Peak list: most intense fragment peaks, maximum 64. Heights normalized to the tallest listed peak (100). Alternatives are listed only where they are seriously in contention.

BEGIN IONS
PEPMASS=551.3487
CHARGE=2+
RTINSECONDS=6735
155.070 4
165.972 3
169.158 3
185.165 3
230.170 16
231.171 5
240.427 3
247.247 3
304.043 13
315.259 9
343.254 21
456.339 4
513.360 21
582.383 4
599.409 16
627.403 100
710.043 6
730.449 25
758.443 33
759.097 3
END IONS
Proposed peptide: [+229.1629]-LLGNMIVI
How sure: favoured, 80%
Competing matches: [+229.1629]-LLGNMLVI (outside chance, 15%)
These differ only by I and L, which have the same mass.
Identified fragments under the best match: 627.403 [b4] | 758.443 [b5] | 730.449 [a5] | 513.360 [b3] | 343.254 [b1] | 230.170 [cleaved tag] | 599.409 [a4] | 315.259 [a1] | 231.171 [y2] | 456.339 [b2]

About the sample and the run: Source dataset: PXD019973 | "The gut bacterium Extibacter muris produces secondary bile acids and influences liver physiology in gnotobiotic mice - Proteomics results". The sample material stems from Mus musculus. Experimental condition: material: liver. Peptides were produced with trypsin as the protease. Measured on Q Exactive HF.